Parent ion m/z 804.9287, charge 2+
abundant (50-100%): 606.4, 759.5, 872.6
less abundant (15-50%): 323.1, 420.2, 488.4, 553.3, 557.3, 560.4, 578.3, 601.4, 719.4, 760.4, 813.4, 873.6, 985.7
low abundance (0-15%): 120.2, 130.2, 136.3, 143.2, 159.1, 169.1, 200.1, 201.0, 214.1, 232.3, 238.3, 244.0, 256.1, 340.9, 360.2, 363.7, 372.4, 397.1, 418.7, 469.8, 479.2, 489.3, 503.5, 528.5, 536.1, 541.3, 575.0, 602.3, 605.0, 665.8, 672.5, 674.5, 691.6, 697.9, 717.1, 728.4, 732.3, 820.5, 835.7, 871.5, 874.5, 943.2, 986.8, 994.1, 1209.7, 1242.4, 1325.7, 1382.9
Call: EPGGPWLLSAIQQGR
How sure: 99%
Modified residues: none | Elemental formula: C72H113N21O21 | Theoretical neutral mass: 1607.8420 Da | Matched intensity: 48% | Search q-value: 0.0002
Peak assignments: 159.1 [W immonium] | 232.3 [y2] | 323.1 [b4-H2O] | 360.2 [y3] | 488.4 [y4] | 489.3 [y4 13C] | 601.4 [y5] | 602.3 [y5 13C] | 606.4 [b6-H2O] | 672.5 [y6] | 719.4 [b7-H2O] | 759.5 [y7] | 760.4 [y7 13C] | 872.6 [y8] | 873.6 [y8 13C] | 985.7 [y9] | 986.8 [y9 13C] | 1325.7 [y12] | 1382.9 [y13]

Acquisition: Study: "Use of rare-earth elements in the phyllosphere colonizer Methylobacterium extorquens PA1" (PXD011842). The sample originates from Methylorubrum extorquens PA1. Sample details: strain: PA1; material: bacterial cells. Proteins were proteolysed with trypsin. Peptides were fragmented with HCD and the spectra were recorded on Orbitrap Fusion. Fragment m/z values are accurate only to about 0.5.